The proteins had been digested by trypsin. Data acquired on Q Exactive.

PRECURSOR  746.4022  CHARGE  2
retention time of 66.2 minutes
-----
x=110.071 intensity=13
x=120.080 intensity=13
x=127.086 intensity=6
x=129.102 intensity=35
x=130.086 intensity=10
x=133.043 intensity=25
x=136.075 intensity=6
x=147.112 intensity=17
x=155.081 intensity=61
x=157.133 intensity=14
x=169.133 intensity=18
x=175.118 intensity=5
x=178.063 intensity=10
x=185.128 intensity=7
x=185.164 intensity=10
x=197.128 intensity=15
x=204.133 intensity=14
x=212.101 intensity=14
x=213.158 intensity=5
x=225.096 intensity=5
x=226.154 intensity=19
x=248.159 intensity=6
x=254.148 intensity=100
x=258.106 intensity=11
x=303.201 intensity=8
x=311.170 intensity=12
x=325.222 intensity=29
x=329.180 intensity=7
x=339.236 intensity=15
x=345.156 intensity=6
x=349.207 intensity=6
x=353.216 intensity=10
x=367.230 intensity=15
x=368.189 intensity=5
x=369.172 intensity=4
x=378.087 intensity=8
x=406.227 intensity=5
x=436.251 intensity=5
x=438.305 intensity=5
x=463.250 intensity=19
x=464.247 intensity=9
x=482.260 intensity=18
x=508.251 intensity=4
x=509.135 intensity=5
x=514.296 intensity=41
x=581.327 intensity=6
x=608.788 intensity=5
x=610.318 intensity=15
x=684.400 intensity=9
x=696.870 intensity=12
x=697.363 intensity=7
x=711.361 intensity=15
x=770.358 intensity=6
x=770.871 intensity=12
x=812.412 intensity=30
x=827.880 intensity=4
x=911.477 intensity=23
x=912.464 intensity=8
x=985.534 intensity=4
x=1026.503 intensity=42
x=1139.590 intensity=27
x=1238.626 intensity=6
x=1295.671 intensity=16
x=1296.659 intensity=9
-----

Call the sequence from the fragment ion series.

Precursor: m/z 746.4022; charge: 2+; neutral mass: 1490.790 Da.

y-ion ladder, read starting at the C-terminus, from H2O plus a proton (19.018):
y1 147.112: +128.094 = K
y2 248.159: +101.047 = T
y3 349.207: +101.048 = T
y4 406.227: +57.020 = G
y5 463.250: +57.023 = G
y6 610.318: +147.068 = F
y7 711.361: +101.043 = T
y8 812.412: +101.051 = T
y9 911.477: +99.065 = V
y10 1026.503: +115.026 = D
y11 1139.590: +113.087 = L/I
y13 1295.671: +156.081 = a gap (could be G + V, in either order)
Interval from the last y ion to the full peptide (MH+): 196.13 = a gap (could be P + V, in either order)

b ions: N-terminus first, starting mass one proton (1.007):
b2 197.128: +196.121 = a gap (could be P + V, in either order)
b3 254.148: +57.020 = G
b4 353.216: +99.068 = V
b6 581.327: +228.111 = a gap (could be D + L/I, or E + V, or M + P, in either order)

These singly charged ions give only part of the sequence: <gap 196.121>GVLDVTTFGGTTK. Each L may be isoleucine.

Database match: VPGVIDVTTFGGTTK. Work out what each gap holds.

196.121 = VP (calculated 196.121)
Whole peptide: calculated 1490.798 Da, measured 1490.790.

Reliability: secure
Fragment matches: 254.148 [b3], 155.081 [internal-PG], 1026.503 [y10], 129.102 [y1-H2O], 812.412 [y8], 325.222 [a4], 1139.590 [y11], 911.477 [y9], 463.250 [y5], 226.154 [a3], 169.133 [a2], 482.260 [internal-PGVID], 147.112 [y1], 1295.671 [y13], 197.128 [b2], 610.318 [y6], 367.230 [internal-PGVI], 711.361 [y7], 120.080 [imm. F], 696.870 [y14++], 185.164 [internal-VI-CO], 130.086 [y1-NH3], 353.216 [b4], 127.086 [internal-PG-CO], 248.159 [y2], 581.327 [b6], 349.207 [y3], 406.227 [y4], 213.158 [internal-VI]